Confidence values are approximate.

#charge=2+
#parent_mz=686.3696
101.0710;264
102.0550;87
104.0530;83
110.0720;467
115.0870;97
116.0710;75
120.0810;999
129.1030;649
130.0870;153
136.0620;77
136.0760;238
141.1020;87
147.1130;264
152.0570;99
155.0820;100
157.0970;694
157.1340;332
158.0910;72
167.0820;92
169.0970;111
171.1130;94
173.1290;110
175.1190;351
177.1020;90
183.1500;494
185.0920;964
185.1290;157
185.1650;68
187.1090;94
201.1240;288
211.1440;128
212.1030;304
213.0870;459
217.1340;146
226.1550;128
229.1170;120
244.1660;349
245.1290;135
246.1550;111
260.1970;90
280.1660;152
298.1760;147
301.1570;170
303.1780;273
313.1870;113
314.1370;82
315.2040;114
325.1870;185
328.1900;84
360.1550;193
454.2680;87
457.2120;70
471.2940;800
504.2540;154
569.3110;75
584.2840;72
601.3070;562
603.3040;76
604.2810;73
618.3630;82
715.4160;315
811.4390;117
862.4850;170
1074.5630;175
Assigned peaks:
147.1130: y1
260.1970: y2
471.2940: y4
618.3630: y5
715.4160: y6
862.4850: y7
1074.5630: y9
185.0920: b2
298.1760: b3
129.1030: y1-H2O
130.0870: y1-NH3
454.2680: y4-NH3
167.0820: b2-H2O
280.1660: b3-H2O
157.0970: a2
325.1870: internal PNI
360.1550: internal PDF
457.2120: internal PDFP
569.3110: internal PFPNI
604.2810: internal PDFPF
120.0810: imm. F
Possible sequences:
* SPLPDFPFPNIK, 99%
Modified residues: none
Chemical formula: C67H98N14O17
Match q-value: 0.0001
Source protein: 2,3-bisphosphoglycerate-independent phosphoglycerate mutase (emp-6, Q7S5B2)
Measured neutral mass: 1370.725 Da
Stretches of unproven order: S1-P2, P4-D5, P9-N10

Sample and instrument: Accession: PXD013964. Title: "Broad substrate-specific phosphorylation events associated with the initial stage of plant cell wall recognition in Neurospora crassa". Species: Neurospora crassa. Digestion protease: trypsin. Spectrometer: Q Exactive.